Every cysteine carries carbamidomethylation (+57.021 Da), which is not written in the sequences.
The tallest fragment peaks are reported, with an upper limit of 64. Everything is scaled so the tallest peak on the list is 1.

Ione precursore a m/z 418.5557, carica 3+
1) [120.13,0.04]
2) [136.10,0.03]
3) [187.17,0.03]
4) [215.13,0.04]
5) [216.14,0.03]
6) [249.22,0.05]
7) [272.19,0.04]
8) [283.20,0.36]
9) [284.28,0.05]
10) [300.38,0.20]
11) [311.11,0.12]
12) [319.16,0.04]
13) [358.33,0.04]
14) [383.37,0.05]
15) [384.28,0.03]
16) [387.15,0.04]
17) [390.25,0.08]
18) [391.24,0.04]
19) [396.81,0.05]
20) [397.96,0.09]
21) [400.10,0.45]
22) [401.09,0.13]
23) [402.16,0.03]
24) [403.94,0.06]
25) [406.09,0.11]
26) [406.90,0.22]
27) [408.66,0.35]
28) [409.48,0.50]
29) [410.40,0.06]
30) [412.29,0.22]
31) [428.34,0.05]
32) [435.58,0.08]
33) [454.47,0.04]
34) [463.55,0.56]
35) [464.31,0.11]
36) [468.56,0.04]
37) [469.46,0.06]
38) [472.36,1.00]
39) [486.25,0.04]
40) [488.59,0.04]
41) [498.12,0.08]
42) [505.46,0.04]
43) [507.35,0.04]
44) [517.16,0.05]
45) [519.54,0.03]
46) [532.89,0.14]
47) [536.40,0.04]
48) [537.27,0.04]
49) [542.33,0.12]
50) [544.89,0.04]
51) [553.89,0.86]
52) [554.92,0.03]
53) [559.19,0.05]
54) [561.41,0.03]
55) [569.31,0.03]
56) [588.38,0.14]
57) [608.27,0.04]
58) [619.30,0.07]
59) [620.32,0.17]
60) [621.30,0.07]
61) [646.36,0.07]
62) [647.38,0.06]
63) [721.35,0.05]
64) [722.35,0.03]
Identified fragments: {"358.33": "y3", "486.25": "y4", "300.38": "y5²⁺", "408.66": "y7²⁺", "472.36": "y8²⁺", "553.89": "y9²⁺", "311.11": "b2", "283.20": "a2", "136.10": "Y immonium"}
Top hit: FYQSEIKNPK - high
PTMs: none | Formula: C58H88N14O17 | Calculated mass: 1252.6452 Da | Intensity explained: 38% | Cleavages seen: 6 of 9

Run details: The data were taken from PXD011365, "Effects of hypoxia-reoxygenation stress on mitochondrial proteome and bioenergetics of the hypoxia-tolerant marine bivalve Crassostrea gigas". The origin of the sample is Magallana gigas. Sample details: material: gill mitochondria; extract: phosphoprotein-enriched mitochondrial proteins. The enzyme used for digestion was trypsin. MS2 resolution: low (0.5 m/z tolerance).